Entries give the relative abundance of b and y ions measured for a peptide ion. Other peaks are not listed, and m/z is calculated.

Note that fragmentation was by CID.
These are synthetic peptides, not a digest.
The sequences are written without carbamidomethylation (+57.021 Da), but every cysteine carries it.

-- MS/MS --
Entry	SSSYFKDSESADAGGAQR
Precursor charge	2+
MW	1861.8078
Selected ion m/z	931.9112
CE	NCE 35
Ion m/z	Intensity	Annotation
303.178	20	y2
374.215	20	y3
425.167	40	b4
431.236	40	y4
481.220	20	y10++
488.258	190	y5
516.219	20	b9++
524.736	30	y11++
559.295	860	y6
572.235	70	b5
582.250	10	y12++
595.254	10	b11++
646.297	160	y13++
674.322	220	y7
688.286	20	b13++
700.330	40	b6
719.831	230	y14++
745.359	190	y8
780.826	20	b16++
801.363	120	y15++
815.357	310	b7
832.391	550	y9
844.855	210	b17++
888.395	170	y17++
902.389	90	b8
961.433	200	y10
1031.432	190	b9
1048.465	690	y11
1118.464	50	b10
1163.492	1000	y12
1189.501	50	b11
1291.587	360	y13
1304.528	490	b12
1375.565	50	b13
1432.586	20	b14
1438.656	140	y14
1560.645	20	b16
1688.703	50	b17

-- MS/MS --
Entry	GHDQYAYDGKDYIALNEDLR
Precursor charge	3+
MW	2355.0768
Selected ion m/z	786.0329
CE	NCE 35
Ion m/z	Intensity	Annotation
288.203	370	y2
301.122	20	b5++
310.115	50	b3
323.661	10	y5++
403.230	40	y3
415.722	10	y7++
438.173	70	b4
472.264	20	y8++
475.686	10	b8++
532.273	80	y4
568.244	20	b10++
601.237	160	b5
611.309	10	y10++
625.757	140	b11++
646.315	430	y5
672.274	240	b6
675.357	30	y11++
703.867	380	y12++
707.289	300	b12++
759.400	440	y6
761.381	130	y13++
763.831	380	b13++
799.350	220	b14++
830.437	960	y7
835.337	220	b7
842.912	130	y14++
855.892	330	b15++
878.431	250	y15++
912.913	40	b16++
943.521	320	y8
950.364	310	b8
959.963	250	y16++
977.434	80	b17++
1007.385	70	b9
1023.992	230	y17++
1034.948	830	b18++
1081.505	1000	y18++
1091.490	60	b19++
1106.584	160	y9
1135.480	70	b10
1221.611	200	y10
1250.507	30	b11
1406.727	20	y12
1413.571	30	b12
1526.655	50	b13
1597.692	10	b14

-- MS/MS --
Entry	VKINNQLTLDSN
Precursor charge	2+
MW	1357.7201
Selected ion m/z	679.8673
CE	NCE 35
Ion m/z	Intensity	Annotation
220.093	140	y2
228.171	60	b2
335.120	230	y3
341.255	60	b3
349.203	20	b6++
405.745	20	b7++
448.204	230	y4
455.298	100	b4
456.269	90	b8++
512.811	110	b9++
549.251	570	y5
569.341	170	b5
570.325	430	b10++
613.841	750	b11++
630.333	320	y11++
662.336	1000	y6
697.399	280	b6
790.394	290	y7
810.483	930	b7
904.437	460	y8
911.531	650	b8
1018.480	250	y9
1024.615	950	b9
1131.564	320	y10
1139.642	540	b10
1226.674	160	b11

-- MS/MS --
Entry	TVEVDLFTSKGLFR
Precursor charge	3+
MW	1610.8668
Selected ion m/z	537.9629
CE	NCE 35
Ion m/z	Intensity	Annotation
201.123	1000	b2
592.327	500	y10++
641.861	1000	y11++
755.917	250	y13++

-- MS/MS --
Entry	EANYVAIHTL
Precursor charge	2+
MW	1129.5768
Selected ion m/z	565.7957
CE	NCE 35
Ion m/z	Intensity	Annotation
201.087	20	b2
233.150	60	y2
277.668	20	y5++
315.130	40	b3
370.208	510	y3
408.734	20	y7++
465.756	60	y8++
478.193	130	b4
483.293	250	y4
500.248	290	b9++
501.274	20	y9++
554.330	1000	y5
577.262	130	b5
648.299	60	b6
653.398	360	y6
761.383	110	b7
816.461	80	y7
898.442	60	b8
930.504	60	y8
999.489	30	b9

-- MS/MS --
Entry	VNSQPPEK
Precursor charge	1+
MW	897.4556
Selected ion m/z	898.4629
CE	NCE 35
Ion m/z	Intensity	Annotation
373.208	80	y3
470.261	1000	y4
526.262	20	b5
598.320	20	y5
685.352	100	y6
752.357	40	b7
799.394	20	y7

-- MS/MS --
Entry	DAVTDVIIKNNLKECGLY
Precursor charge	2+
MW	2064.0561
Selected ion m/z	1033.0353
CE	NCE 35
Ion m/z	Intensity	Annotation
387.187	100	b4
502.214	170	b5
512.217	130	y4
555.766	50	y9++
592.320	20	b11++
601.283	480	b6
619.814	30	y10++
641.260	110	y5
676.356	40	y11++
712.909	60	b13++
714.367	570	b7
732.898	60	y12++
769.355	450	y6
777.430	180	b14++
782.432	360	y13++
827.451	400	b8
839.945	100	y14++
857.446	140	b15++
882.439	230	y7
885.956	300	b16++
890.469	290	y15++
940.003	160	y16++
942.498	190	b17++
955.546	50	b9
975.522	860	y17++
996.482	240	y8
1069.589	150	b10
1110.525	700	y9
1183.632	190	b11
1238.620	1000	y10
1296.716	350	b12
1351.704	770	y11
1424.811	440	b13
1464.788	410	y12
1553.853	200	b14
1563.856	80	y13
1678.883	50	y14
1779.931	50	y15

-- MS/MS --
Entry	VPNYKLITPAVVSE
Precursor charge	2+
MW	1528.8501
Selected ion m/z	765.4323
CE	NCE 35
Ion m/z	Intensity	Annotation
235.092	80	y2
334.161	130	y3
433.229	30	y4
474.235	40	b4
504.266	20	y5
549.321	210	b10++
598.856	960	b11++
601.319	780	y6
602.330	290	b5
648.390	940	b12++
691.906	550	b13++
702.367	790	y7
715.414	280	b6
815.451	50	y8
828.498	930	b7
928.535	90	y9
929.545	1000	b8
1026.598	30	b9
1056.630	70	y10
1097.635	190	b10
1196.704	710	b11
1219.693	40	y11
1295.772	300	b12
1333.736	40	y12